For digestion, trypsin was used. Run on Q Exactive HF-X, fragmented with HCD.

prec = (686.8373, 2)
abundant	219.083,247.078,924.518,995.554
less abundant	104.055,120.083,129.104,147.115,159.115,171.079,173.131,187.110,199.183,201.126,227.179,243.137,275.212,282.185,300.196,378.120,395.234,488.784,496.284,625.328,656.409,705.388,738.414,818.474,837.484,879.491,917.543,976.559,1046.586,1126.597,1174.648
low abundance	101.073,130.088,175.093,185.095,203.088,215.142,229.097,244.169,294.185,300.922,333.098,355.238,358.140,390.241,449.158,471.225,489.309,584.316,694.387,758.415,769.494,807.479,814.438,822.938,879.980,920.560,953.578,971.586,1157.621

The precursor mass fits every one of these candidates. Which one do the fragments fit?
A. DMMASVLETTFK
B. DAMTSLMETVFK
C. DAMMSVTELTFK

Best fit: A
Ion matches (b and y): 13 for A, 2 for B and 7 for C.

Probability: 99%
Annotation:
M immonium: 104.06
F immonium: 120.08
y1-H2O: 129.10
y1-NH3: 130.09
y1: 147.12
internal MA-CO: 175.09
internal MA: 203.09
internal LE-CO: 215.14
a2: 219.08
internal LE: 243.14
b2: 247.08
y2: 294.19
b3: 378.12
y3: 395.23
b4: 449.16
y4: 496.28
y5: 625.33
y6: 738.41
y7: 837.48
y8: 924.52
y9: 995.55
y10: 1126.60
Likely interfering peptide: VSLLENNIQEVISEVDKK/3 at m/z 686.39, with b2 187.11, y2 275.21, b3 300.20, y3 390.24, y4 489.31, y6 705.39, y7 818.47, y8 917.54, y9 1046.59, y10 1174.65